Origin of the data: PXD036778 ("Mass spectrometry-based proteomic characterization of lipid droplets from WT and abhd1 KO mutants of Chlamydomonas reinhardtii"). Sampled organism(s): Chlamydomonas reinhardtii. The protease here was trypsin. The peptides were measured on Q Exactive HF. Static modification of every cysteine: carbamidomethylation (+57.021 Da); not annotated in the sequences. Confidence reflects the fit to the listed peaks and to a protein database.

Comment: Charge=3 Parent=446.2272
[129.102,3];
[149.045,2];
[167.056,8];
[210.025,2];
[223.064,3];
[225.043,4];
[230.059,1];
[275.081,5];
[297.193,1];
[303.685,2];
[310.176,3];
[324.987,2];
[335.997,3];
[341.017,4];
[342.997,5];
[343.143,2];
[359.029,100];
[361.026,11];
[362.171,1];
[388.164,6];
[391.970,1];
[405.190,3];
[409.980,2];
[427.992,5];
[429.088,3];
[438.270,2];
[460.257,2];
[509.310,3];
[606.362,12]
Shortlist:
- CNIQTNPAKYK: 99%
PTMs: only the fixed ones
Elemental formula: C57H93N17O18S
Precursor mass error: -0.6 ppm
Share of listed intensity explained: 18%
Bonds covered: 6 of 10
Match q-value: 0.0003
Protein's organism: Chlamydomonas reinhardtii
Observed mass: 1335.660 Da
Identified fragments:
129.10  y(1)-H2O
275.08  b(2)
303.69  y(5)++
310.18  y(2)
388.16  b(3)
438.27  y(3)
509.31  y(4)
606.36  y(5)